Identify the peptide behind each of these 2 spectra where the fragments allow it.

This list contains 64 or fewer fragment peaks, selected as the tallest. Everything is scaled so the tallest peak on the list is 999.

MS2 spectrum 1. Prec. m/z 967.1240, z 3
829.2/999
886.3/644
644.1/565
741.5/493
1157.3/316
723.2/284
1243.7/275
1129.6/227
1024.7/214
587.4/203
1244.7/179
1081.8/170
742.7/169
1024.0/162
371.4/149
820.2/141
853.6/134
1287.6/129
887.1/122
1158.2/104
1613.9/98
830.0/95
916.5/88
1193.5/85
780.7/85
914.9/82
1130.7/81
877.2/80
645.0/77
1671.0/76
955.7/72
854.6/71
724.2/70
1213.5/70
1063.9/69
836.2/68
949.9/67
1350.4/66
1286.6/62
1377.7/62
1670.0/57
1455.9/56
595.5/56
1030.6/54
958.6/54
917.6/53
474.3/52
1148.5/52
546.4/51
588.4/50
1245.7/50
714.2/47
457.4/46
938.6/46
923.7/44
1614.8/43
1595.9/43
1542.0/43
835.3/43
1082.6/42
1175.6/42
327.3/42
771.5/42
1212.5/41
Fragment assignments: 741.5 y6; 371.4 y6²⁺; 595.5 y10²⁺; 1286.6 y11; 644.1 y11²⁺; 723.2 y13²⁺; 780.7 y14²⁺; 829.2 y15²⁺; 886.3 y16²⁺; 1024.0 y18²⁺; 1081.8 y19²⁺; 1157.3 y20²⁺; 1213.5 y21²⁺; 327.3 b3; 474.3 b4; 587.4 b5; 853.6 b7; 1129.6 b9; 1243.7 b10; 1455.9 b12; 1613.9 b14; 771.5 y14-H2O²⁺; 820.2 y15-H2O²⁺; 958.6 y17-H2O²⁺; 938.6 a8; 588.4 b5 isotope; 742.7 y6 isotope; 854.6 b7 isotope; 1130.7 b9 isotope; 1244.7 b10 isotope; 1614.8 b14 isotope
Peptide: VARFIC[Trioxidation]DIYNPDGTPFEGDPRNNLK
Chance of being right: 0.90
Molecular formula: C126H191N35O42S
Theoretical neutral mass: 2898.3607 Da
Share of listed intensity explained: 72%
Bonds covered: 12 of 24
Source protein: Glutamine synthetase (glnA, P12425)
Taxon: Bacillus subtilis

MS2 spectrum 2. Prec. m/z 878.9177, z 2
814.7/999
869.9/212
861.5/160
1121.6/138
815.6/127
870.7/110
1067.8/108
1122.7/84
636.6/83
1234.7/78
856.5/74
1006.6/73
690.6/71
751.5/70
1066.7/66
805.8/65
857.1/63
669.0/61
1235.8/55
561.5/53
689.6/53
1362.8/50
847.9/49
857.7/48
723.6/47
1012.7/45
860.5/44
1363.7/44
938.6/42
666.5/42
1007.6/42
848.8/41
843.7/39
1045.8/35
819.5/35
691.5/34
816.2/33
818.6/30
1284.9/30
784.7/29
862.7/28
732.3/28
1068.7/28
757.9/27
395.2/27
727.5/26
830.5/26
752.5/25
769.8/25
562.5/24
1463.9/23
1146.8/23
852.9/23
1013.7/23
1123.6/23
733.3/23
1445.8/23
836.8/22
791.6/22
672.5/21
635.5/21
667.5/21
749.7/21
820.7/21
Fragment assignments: 395.2 y3; 636.6 y5; 751.5 y6; 635.5 y10²⁺; 1006.6 b9; 1121.6 b10; 1234.7 b11; 1362.8 b12; 1463.9 b13; 1445.8 b13-H2O; 869.9 parent-H2O²⁺; 752.5 y6 isotope; 1007.6 b9 isotope; 1122.7 b10 isotope; 1235.8 b11 isotope; 1363.7 b12 isotope
Peptide: [Delta:H(2)C(2)]-YAGAVRSC[Carbamidomethyl]DDIQTFK
Chance of being right: 0.80

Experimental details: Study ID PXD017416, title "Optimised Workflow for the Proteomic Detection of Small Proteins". Origin (species): Bacillus subtilis subsp. subtilis str. 168. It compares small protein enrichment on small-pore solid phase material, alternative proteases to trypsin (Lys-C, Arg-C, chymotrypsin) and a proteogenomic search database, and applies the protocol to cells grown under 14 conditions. Cells sonicated; optional small-protein enrichment on 8.5 nm pore styrene-divinylbenzene resin; TCEP/iodoacetamide; digestion with trypsin, Lys-C or Arg-C (RapiGest in main experiment); C18 tips; nanoLC C18 20 cm; top20 CID on Orbitrap Elite or top10 HCD on Q Exactive. The digestion used trypsin. Frag. method: CID. Low-resolution MS/MS; allow 0.5 m/z on fragment masses.